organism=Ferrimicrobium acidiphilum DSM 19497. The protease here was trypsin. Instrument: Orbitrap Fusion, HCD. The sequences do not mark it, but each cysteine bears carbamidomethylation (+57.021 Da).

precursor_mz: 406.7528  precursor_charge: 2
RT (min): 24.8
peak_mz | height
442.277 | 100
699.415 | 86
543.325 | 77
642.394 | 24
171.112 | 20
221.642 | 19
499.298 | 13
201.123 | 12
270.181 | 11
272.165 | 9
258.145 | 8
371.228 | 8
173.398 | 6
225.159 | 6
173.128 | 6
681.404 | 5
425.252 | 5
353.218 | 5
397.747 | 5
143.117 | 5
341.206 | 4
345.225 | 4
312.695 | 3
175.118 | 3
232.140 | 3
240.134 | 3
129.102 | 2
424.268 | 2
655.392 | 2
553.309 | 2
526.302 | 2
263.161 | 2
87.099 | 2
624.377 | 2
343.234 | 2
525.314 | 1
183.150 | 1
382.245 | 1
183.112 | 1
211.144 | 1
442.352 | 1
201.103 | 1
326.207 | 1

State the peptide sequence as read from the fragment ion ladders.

Neutral mass 811.491 Da (precursor m/z 406.7528, 2+).

y series (read from the C-terminus; start 19.018, water plus a proton):
y1 175.118: +156.100 = R
y2 232.140: +57.022 = G
y3 345.225: +113.085 = L/I
y4 442.277: +97.052 = P
y5 543.325: +101.048 = T
y6 642.394: +99.069 = V
y7 699.415: +57.021 = G
The gap from the last y ion to the whole peptide (MH+) is 113.08, which corresponds to L/I

b series, N-terminal residue first, counted from a proton (1.007):
b2 171.112: +170.105 = a gap that fits A + V, or G + L/I (order open)
b3 270.181: +99.069 = V
b4 371.228: +101.047 = T

Peptide match LGVTPLGR; calc. mass 811.492 Da. The ladders do not distinguish L from I.

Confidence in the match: 99%
Explained peaks:
175.118 y1
232.140 y2
345.225 y3
442.277 y4
221.642 y4^2+
543.325 y5
272.165 y5^2+
642.394 y6
699.415 y7
171.112 b2
270.181 b3
371.228 b4
424.268 y4-18
425.252 y4-17
525.314 y5-18
526.302 y5-17
263.161 y5-18^2+
624.377 y6-18
312.695 y6-18^2+
681.404 y7-18
341.206 y7-18^2+
353.218 b4-18
143.117 a2
343.234 a4
397.747 parent-18^2+
173.128 internal VT-28
183.112 internal VT-18
183.150 internal PL-28
201.123 internal VT
211.144 internal PL
240.134 internal GVT-18
258.145 internal GVT